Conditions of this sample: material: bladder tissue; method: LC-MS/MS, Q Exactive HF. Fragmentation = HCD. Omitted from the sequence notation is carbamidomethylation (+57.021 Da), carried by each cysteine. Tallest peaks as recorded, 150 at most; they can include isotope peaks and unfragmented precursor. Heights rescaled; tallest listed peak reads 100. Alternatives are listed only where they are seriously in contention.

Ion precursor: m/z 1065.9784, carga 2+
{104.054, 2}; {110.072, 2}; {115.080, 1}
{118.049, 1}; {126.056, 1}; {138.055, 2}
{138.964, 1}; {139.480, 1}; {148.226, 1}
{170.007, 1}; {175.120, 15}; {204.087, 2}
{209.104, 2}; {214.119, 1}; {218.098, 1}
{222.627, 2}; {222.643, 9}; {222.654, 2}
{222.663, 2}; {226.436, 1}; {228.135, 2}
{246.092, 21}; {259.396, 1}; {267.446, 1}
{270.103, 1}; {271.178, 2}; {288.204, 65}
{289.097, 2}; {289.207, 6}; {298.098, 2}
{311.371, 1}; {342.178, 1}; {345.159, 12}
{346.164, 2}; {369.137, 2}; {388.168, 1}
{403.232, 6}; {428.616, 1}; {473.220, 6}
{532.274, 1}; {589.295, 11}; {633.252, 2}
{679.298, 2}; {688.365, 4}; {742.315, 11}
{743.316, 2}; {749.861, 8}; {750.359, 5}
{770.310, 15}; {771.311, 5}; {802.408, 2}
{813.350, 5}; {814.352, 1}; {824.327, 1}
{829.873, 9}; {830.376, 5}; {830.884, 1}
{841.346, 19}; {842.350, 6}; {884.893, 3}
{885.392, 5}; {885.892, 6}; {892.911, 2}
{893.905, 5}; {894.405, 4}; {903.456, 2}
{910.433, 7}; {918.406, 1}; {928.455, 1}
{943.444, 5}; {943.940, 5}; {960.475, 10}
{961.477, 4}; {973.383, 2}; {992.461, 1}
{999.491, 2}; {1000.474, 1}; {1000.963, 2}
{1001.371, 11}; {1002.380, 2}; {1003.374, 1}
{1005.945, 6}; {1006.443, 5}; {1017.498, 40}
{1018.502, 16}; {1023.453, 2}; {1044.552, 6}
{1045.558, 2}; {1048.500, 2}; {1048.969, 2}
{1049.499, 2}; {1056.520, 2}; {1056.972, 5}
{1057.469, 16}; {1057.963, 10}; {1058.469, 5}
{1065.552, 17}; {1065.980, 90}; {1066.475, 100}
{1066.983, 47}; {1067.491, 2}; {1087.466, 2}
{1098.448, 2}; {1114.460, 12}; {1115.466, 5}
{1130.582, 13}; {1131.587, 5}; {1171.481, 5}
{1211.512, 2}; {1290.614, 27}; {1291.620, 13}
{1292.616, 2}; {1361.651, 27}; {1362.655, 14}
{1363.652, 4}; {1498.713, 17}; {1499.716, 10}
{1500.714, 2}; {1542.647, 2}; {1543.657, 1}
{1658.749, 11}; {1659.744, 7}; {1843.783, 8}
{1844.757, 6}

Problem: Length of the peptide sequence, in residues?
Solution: Residues: 19.

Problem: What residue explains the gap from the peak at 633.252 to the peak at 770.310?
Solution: The match is histidine (H): gap 137.058, residue mass 137.059.

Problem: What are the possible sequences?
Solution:
- MNVQCHACIGGTNVGEDIR: almost certain, 99%

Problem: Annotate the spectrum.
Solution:
104.054  Imm-M
110.072  Imm-H
175.120  y1
209.104  int HA
214.119  int NV
218.098  a2
228.135  int VQ
246.092  b2
270.103  int CH-CO
271.178  y2-NH3
288.204  y2
289.097  int QC
289.207  y2+i
298.098  int CH
342.178  int NVQ
345.159  b3
346.164  b3+i
369.137  int CHA
388.168  int VQC
403.232  y3
473.220  b4
532.274  y4
589.295  y5
633.252  b5
688.365  y6
742.315  a6
743.316  a6+i
749.861  y14^2
750.359  y14^2+i
770.310  b6
771.311  b6+i
802.408  y7
813.350  a7
814.352  a7+i
824.327  b7-NH3
829.873  y15^2
830.376  y15^2+i
830.884  y15^2+2i
841.346  b7
842.350  b7+i
884.893  y16-H2O^2
885.392  y16-NH3^2
885.892  y16-NH3^2+i
893.905  y16^2
894.405  y16^2+i
903.456  y8
943.444  y17^2
943.940  y17^2+i
960.475  y9
961.477  y9+i
973.383  a8
999.491  y10-H2O
1001.371  b8
1002.380  b8+i
1003.374  b8+2i
1017.498  y10
1018.502  y10+i
1056.972  p-H2O^2
1057.469  p-NH3^2
1057.963  p-NH3^2+i
1058.469  p-NH3^2+2i
1065.980  p^2
1066.475  p^2+i
1066.983  p^2+2i
1067.491  p^2+3i
1114.460  b9
1115.466  b9+i
1130.582  y11
1131.587  y11+i
1171.481  b10
1290.614  y12
1291.620  y12+i
1292.616  y12+2i
1361.651  y13
1362.655  y13+i
1363.652  y13+2i
1498.713  y14
1499.716  y14+i
1500.714  y14+2i
1658.749  y15
1659.744  y15+i

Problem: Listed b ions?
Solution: b2, b3, b4, b5, b6, b7, b8, b9 and b10.

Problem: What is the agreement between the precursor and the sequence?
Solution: The calculated m/z equals 1065.9775; accordingly, the error equals +0.8 ppm.